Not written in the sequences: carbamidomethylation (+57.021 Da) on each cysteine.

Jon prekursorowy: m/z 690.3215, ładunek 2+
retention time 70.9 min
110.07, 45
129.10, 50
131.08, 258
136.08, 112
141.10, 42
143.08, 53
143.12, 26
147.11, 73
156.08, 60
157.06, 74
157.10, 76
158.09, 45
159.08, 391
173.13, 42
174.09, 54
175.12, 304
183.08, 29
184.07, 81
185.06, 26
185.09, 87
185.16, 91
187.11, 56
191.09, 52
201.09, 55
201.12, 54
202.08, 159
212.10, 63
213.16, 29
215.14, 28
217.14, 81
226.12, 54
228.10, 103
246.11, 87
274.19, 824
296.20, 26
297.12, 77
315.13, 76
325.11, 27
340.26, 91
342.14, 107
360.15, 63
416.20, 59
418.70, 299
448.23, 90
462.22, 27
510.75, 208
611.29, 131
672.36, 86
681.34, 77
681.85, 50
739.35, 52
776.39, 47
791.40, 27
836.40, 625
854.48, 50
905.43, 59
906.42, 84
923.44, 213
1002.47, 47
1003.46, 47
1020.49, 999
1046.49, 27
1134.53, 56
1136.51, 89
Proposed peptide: SASNPSPQYSWR, probability 99%
Modified residues: none
Elemental formula: C60H86N18O20
Theoretical neutral mass: 1378.6266 Da
Matched intensity: 65%
Bond coverage: 9 of 11
Protein match: Cell adhesion molecule CEACAM5 (CEACAM5, P06731)
Residues: 617-628
Residues the ladder does not order: S1-A2, S10-W11
Ions assigned: {"a(2)": 131.08, "imm Y": 136.08, "internal PS-CO": 157.10, "y(1)-NH3": 158.09, "b(2)": 159.08, "internal SN-CO": 174.09, "y(1)": 175.12, "internal SN-H2O": 184.07, "internal PS": 185.09, "internal SN": 202.08, "internal NP": 212.10, "internal PQ": 226.12, "b(3)-H2O": 228.10, "b(3)": 246.11, "b(4)-H2O": 342.14, "b(4)": 360.15, "y(6)²⁺": 418.70, "y(3)": 448.23, "y(7)²⁺": 462.22, "y(8)²⁺": 510.75, "y(4)": 611.29, "y(5)": 739.35, "y(6)": 836.40, "y(7)-H2O": 905.43, "y(7)": 923.44, "y(8)-H2O": 1002.47, "y(8)-NH3": 1003.46, "y(8)": 1020.49, "y(9)": 1134.53}

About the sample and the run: The biological source of the sample is Homo sapiens. Conditions of this sample: material: colorectal tissue, microdissected cells (FFPE); clinical group: normal mucosa. The peptide ions were fragmented by HCD.